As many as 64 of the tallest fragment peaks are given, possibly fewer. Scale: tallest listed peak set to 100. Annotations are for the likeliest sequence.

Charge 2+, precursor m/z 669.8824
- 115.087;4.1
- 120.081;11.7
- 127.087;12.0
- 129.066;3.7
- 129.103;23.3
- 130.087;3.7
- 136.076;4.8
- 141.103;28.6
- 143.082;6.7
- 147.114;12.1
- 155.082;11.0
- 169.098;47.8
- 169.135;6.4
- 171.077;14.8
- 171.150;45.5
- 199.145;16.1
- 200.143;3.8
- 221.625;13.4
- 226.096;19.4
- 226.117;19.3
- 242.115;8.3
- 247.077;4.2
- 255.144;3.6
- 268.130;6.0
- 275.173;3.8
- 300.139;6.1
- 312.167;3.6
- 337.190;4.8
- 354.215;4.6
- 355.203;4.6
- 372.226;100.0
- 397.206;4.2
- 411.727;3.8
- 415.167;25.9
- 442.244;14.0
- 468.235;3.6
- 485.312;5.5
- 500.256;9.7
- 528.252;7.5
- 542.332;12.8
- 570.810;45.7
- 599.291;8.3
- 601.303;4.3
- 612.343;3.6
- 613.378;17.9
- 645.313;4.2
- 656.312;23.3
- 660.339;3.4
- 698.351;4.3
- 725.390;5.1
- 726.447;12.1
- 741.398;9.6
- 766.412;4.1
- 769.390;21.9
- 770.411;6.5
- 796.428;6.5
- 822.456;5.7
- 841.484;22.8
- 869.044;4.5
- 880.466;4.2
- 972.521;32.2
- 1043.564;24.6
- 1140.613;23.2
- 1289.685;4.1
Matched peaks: int. AG = 129.066, y1-H2O = 129.103, y1-NH3 = 130.087, int. PA-CO = 141.103, y1 = 147.114, int. PA = 169.098, a2 = 171.150, b2 = 199.145, int. PQ = 226.117, int. MD = 247.077, y2 = 275.173, int. PAM = 300.139, y3-H2O = 354.215, y3-NH3 = 355.203, y3 = 372.226, int. PAMD = 415.167, y4 = 485.312, int. PAMDL = 528.252, y5 = 542.332, y11^2 = 570.810, int. PAMDLA = 599.291, y6 = 613.378, y7 = 726.447, y8 = 841.484, y9 = 972.521, y10 = 1043.564, y11 = 1140.613
Match: VVPAMDLAGIPQK (99%)
Cleavages seen: 11 of 12
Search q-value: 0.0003
Protein: Titin (TTN, A0ABM5EUM0)
Position in protein: 31809-31821
Observed mass: 1337.750 Da

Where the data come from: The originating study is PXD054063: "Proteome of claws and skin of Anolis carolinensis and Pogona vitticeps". Organisms in this study: Anolis carolinensis and Pogona vitticeps. Conditions of this sample: material: back skin. The proteins were cleaved with trypsin. MS2 spectra: HCD, acquired on Orbitrap Exploris 480.